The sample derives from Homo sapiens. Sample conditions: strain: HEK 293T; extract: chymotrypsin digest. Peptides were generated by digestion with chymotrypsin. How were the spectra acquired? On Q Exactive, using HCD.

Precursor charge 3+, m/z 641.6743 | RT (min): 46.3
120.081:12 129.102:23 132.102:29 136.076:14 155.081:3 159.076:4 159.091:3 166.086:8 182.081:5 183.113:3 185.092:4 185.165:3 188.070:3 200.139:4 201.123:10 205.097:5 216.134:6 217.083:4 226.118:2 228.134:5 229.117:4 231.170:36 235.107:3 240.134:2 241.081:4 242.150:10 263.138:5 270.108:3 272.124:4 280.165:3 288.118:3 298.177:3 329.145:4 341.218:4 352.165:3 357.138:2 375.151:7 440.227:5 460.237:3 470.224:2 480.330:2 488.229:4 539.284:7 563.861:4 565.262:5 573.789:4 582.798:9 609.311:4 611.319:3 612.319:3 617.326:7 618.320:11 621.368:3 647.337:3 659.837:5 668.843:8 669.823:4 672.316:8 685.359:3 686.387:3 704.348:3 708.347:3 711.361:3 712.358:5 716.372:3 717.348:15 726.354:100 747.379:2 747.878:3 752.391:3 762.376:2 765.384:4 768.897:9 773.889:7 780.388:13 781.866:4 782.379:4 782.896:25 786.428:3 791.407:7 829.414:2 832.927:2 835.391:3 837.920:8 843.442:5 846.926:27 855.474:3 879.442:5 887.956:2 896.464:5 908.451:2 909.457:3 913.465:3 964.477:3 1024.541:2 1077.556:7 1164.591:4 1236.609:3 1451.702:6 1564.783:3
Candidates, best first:
* SKKTGDYPSLSATDIQVL (0.99)
Mods: none
Molecular formula: C84H139N21O30
Error: +0.7 ppm
Bond coverage: 12 of 17
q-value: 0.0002
From protein: RNA-binding protein NOB1 (NOB1, Q9ULX3)
Organism: Homo sapiens
Order not fixed by the main ion series: S1-K2, K3-D6, P8-S9
Matched peaks: 132.102 y1 +L, 231.170 y2 +V, 216.134 b2 +SK, 617.326 b6, 780.388 b7 +Y, 964.477 b9 +PS, 1077.556 b10 +L, 539.284 b10++, 1164.591 b11 +S, 582.798 b11++, 618.320 b12++ +A, 668.843 b13++ +T, 1451.702 b14 +D, 726.354 b14++, 1564.783 b15 +I, 782.896 b15++, 846.926 b16++ +Q, 896.464 b17++ +V, 341.218 y3-H2O, 762.376 b7-H2O, 573.789 b11-H2O++, 609.311 b12-H2O++, 659.837 b13-H2O++, 717.348 b14-H2O++, 773.889 b15-H2O++, 837.920 b16-H2O++, 752.391 a7, 159.076 int(TG), 183.113 int(SL-H2O), 185.092 int(PS), 200.139 int(QV-CO), 201.123 int(SL), 217.083 int(TD), 228.134 int(QV), 229.117 int(DI), 242.150 int(IQ), 270.108 int(ATD-H2O), 280.165 int(PSL-H2O), 288.118 int(ATD), 298.177 int(PSL), 375.151 int(SATD), 136.076 Y immonium